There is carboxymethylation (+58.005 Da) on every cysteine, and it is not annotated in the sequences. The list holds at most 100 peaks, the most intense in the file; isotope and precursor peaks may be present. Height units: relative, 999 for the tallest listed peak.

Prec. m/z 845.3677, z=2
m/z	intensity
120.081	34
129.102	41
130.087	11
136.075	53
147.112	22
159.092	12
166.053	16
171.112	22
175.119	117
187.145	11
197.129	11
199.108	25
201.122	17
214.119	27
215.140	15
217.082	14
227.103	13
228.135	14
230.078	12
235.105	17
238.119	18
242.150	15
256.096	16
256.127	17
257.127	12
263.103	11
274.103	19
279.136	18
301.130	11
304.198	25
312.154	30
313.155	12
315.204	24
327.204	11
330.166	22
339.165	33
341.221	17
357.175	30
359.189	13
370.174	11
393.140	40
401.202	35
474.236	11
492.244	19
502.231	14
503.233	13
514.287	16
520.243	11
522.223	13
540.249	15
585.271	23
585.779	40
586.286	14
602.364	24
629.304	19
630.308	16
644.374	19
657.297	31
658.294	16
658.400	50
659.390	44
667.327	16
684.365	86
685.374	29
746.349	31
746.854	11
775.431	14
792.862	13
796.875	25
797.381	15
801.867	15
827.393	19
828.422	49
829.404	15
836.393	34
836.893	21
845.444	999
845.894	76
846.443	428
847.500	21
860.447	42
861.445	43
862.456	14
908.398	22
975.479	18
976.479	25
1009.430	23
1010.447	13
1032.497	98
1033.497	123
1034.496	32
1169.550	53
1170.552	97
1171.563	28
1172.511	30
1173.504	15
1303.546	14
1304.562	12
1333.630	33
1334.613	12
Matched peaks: 136.08 immonium Y, 159.09 immonium W, 175.12 y(1), 256.10 b(3)-H2O, 274.10 b(3), 522.22 y(3), 908.40 y(7), 1009.43 y(8), 1172.51 y(9), 1173.50 y(9) isotope, 1303.55 y(10)
Proposed peptide: GTDIMYTGTLDCWR
Estimated confidence: 0.90
Mods: only the fixed ones
Calculated monoisotopic mass: 1688.7174 Da
Bonds covered: 7 of 13
Neutral mass: 1688.721 Da
Likely interfering peptide: DTIALLCKPEPELNAAIPSANPAK [z=3] - 147.11 y(1), 217.08 b(2), 315.20 y(3), 330.17 b(3), 401.20 b(4), 514.29 b(5), 684.37 y(7)

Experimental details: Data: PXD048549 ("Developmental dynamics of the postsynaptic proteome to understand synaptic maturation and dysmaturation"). The study covers Callithrix jacchus and Mus musculus. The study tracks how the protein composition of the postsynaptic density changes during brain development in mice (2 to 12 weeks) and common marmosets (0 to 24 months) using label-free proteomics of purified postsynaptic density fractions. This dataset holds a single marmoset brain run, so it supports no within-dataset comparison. Experimental condition: health: normal; time: adult; extract: postsynaptic density fraction. The sample was digested using trypsin. Measured on Q Exactive HF-X (HCD).